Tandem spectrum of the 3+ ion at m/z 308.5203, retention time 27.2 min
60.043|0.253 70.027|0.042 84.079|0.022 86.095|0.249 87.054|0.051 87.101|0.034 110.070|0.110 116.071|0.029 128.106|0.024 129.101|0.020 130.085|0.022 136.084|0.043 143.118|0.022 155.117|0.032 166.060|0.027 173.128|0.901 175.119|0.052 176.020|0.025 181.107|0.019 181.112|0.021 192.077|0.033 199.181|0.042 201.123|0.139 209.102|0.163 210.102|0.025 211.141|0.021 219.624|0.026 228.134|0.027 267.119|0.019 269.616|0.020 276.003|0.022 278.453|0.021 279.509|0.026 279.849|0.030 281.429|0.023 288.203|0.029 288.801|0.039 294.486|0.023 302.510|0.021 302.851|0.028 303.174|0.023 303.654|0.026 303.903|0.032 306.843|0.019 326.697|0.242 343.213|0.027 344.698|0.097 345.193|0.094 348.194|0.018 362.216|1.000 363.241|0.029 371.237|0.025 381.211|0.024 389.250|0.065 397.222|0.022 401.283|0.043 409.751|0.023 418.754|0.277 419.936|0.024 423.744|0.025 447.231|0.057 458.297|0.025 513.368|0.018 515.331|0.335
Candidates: {"SLAHGGLIR": 0.99}
Modifications: none | Chemical formula: C40H70N14O11 | Calculated mass: 922.5348 Da | Mass error: +4.6 ppm | Bond coverage: 7 of 8 | Protein: 40S ribosomal protein S12 (L484_013506, W9R0I8) | Precursor neutral mass: 922.539 Da | Order not shown by the fragments: none
Ions assigned: 362.216 (y7++) | 173.128 (a2) | 515.331 (y5) | 418.754 (y8++) | 60.043 (a1) | 86.095 (immonium L/I) | 326.697 (y6++) | 209.102 (int AH) | 201.123 (b2) | 110.070 (immonium H) | 175.119 (y1) | 401.283 (y3) | 288.203 (y2) | 228.134 (int GGL) | 279.509 (y8+++) | 181.107 (int AH-CO)

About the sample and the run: Organism(s): Morus alba. Experimental condition: material: suspension culture cells; extract: total protein, phenol extraction, tryptic digest. enzyme=trypsin. Data were collected with CID fragmentation on 6550 iFunnel Q-TOF LC/MS.